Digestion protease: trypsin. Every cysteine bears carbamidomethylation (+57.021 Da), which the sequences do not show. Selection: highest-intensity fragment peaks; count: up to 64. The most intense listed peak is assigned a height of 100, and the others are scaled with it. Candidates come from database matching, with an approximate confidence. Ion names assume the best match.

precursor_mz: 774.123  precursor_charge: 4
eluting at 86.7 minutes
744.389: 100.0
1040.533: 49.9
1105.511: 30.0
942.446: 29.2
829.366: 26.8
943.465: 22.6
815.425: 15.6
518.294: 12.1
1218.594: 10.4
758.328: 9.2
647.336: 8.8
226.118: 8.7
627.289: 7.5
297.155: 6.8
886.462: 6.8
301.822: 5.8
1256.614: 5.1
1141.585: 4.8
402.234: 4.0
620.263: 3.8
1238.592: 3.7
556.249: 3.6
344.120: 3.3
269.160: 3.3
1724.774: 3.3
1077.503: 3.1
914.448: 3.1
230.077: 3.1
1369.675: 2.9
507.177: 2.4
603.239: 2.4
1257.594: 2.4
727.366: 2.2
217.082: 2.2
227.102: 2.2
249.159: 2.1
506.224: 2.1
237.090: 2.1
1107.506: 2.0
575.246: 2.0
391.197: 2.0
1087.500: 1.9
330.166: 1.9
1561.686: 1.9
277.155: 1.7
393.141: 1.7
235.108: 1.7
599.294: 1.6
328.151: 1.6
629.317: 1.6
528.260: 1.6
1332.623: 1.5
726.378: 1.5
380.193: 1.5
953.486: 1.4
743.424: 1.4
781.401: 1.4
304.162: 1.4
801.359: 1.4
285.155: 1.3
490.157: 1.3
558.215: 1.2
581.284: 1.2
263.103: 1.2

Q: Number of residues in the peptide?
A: 28 residues long.

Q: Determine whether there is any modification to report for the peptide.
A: No, none.

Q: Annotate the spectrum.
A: 304.16 y2, 518.29 y4, 647.34 y5, 744.39 y6, 815.43 y7, 886.46 y8, 1040.53 y10, 1141.59 y11, 1256.61 y12, 263.10 b2, 556.25 b5, 627.29 b6, 758.33 b7, 829.37 b8, 942.45 b9, 1105.51 b10, 1218.59 b11, 1724.77 b15, 726.38 y6-H2O, 727.37 y6-NH3, 1238.59 y12-H2O, 1087.50 b10-H2O, 235.11 a2, 528.26 a5, 599.29 a6, 217.08 int(DT), 226.12 int(PGA), 227.10 int(PE), 230.08 int(ND), 249.16 int(LY-CO), 277.16 int(LY), 297.16 int(PGAA), 328.15 int(PET), 330.17 int(LDT), 344.12 int(NDN), 391.20 int(YLN), 393.14 int(DNY), 506.22 int(YLND)

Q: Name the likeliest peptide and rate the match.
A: {"DFVGHAMALYLNDNYLDTPGAAPETIER": 0.99}

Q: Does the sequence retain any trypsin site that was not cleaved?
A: It has none.

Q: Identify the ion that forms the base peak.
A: m/z 744.389 is y6: the last 6 residues (PETIER), charge 1+.

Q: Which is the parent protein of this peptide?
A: Rab GDP dissociation inhibitor (SMACR_01701, A0A8S9A132), residues 193 to 220.